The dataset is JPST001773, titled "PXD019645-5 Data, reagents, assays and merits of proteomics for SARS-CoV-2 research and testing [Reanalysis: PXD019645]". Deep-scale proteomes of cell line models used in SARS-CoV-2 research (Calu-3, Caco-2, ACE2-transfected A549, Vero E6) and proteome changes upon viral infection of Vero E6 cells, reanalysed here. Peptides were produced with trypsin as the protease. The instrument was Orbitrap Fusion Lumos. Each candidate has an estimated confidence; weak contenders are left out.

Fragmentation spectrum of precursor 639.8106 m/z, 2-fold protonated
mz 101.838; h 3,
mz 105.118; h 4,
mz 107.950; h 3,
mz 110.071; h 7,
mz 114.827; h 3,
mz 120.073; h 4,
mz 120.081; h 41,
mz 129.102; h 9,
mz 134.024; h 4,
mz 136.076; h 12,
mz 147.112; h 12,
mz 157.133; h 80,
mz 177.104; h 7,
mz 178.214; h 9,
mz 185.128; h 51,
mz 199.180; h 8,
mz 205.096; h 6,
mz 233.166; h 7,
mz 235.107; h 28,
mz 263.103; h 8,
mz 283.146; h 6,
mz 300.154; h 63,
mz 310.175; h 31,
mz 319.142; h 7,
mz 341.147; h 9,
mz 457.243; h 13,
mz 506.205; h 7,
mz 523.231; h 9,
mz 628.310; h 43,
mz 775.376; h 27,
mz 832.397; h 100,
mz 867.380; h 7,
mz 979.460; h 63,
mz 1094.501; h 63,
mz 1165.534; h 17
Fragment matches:
m/z 120.081: Imm-F
m/z 129.102: y1-H2O
m/z 136.076: Imm-Y
m/z 147.112: y1
m/z 157.133: a2
m/z 177.104: int FG-CO
m/z 185.128: b2
m/z 205.096: int FG
m/z 235.107: int DF-CO
m/z 263.103: int DF
m/z 300.154: b3
m/z 310.175: y2
m/z 319.142: int FGN
m/z 457.243: y3
m/z 628.310: y5
m/z 775.376: y6
m/z 832.397: y7
m/z 979.460: y8
m/z 1094.501: y9
m/z 1165.534: y10
Rank 1: LADFGFGNFYK
P(correct): 0.99
Runners-up: -
Mods: none | Share of listed intensity explained: 88% | Backbone bonds with an ion: 9 of 10 | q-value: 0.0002